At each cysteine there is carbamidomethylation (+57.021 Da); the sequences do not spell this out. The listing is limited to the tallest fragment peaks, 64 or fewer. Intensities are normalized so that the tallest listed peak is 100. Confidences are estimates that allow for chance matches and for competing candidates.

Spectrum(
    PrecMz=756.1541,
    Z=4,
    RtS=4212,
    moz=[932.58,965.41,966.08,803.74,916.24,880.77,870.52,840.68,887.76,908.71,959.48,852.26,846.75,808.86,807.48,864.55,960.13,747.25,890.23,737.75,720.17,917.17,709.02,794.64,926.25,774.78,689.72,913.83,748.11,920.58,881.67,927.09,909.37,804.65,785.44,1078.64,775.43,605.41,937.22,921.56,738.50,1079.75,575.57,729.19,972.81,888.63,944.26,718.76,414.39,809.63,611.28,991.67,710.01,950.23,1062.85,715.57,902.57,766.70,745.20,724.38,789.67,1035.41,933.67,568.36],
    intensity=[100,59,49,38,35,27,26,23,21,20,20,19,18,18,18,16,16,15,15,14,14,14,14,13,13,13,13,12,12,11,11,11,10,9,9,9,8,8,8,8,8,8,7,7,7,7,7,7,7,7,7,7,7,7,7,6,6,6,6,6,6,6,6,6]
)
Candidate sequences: {"VAAALTKAVEHLDDLPGALSELSDLHAHK": 0.99}
Chemical formula: C133H217N37O43
Monoisotopic mass: 3020.5931 Da
Error: -1.9 ppm
Source protein: Hemoglobin subunit alpha (HBA, P01966)
Location: 63-91
Order not shown by the fragments: V1-H11, P16-E21, S23-D24, L25-A27
Peak labels:
605.41,y5
709.02,b14-H2O++
737.75,y14++
774.78,b15++
794.64,y15++
807.48,y7
852.26,y16++
902.57,y8-H2O
909.37,y17++
913.83,b27+++
920.58,y8
921.56,y8 M+1
959.48,b28+++
966.08,y18++

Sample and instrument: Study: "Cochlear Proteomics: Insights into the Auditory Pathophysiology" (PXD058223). The sample material stems from Mus musculus. enzyme=trypsin. Instrument: LTQ Orbitrap Velos; fragmentation: CID. Low-resolution MS/MS; allow 0.5 m/z on fragment masses.